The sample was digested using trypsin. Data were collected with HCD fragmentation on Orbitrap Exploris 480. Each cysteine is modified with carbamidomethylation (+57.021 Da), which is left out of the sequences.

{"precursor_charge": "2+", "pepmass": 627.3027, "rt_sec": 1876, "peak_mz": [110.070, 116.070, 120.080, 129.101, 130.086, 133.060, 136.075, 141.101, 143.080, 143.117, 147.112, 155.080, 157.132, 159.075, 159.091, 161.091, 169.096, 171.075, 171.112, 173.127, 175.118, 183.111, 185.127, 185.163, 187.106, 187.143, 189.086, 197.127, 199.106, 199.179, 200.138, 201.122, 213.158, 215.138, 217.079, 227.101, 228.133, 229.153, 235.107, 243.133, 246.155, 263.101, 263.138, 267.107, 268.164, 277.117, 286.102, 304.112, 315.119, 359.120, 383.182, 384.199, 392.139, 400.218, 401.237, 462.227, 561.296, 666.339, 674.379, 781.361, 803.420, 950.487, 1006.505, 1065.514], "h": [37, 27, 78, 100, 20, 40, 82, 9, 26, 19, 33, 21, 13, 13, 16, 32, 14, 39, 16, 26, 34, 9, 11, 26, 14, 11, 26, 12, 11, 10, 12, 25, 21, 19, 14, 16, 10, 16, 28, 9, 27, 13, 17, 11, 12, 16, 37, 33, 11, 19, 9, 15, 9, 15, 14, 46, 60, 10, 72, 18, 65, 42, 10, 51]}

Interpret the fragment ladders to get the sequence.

From precursor m/z 627.3027 and charge 2+, the neutral mass comes to 1252.591 Da.

y ions, from the C-terminus, starting at water plus a proton (19.018):
y1 175.118: +156.100 = R
y2 246.155: +71.037 = A
y4 462.227: +216.072 = perhaps D + T, or E + S (order unknown)
y5 561.296: +99.069 = V
y6 674.379: +113.083 = L/I
y7 803.420: +129.041 = E
y8 950.487: +147.067 = F
y9 1065.514: +115.027 = D
Step from the last y ion to MH+: 188.08 = perhaps S + T (order unknown)

Series: b; read from: N-terminus; start: a proton (1.007):
b2 189.086: +188.079 = perhaps G + M, or S + T (order unknown)
b3 304.112: +115.026 = D

Reading, N- to C-terminus: (188.079 Da)DFELV(216.072 Da)AR (unresolved stretches are given as masses). Read L as L or I.

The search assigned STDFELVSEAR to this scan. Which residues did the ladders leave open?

The gap of 188.079 is ST, calculated 188.080.
The gap of 216.072 is SE, calculated 216.075.
Whole peptide: calculated 1252.594 Da, measured 1252.591.

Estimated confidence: confident, 99%
Identified fragments: 175.12 y_1 | 246.16 y_2 | 462.23 y_4 | 561.30 y_5 | 674.38 y_6 | 803.42 y_7 | 950.49 y_8 | 1065.51 y_9 | 189.09 b_2 | 304.11 b_3 | 171.08 b_2-18 | 286.10 b_3-18 | 161.09 a_2 | 120.08 imm. F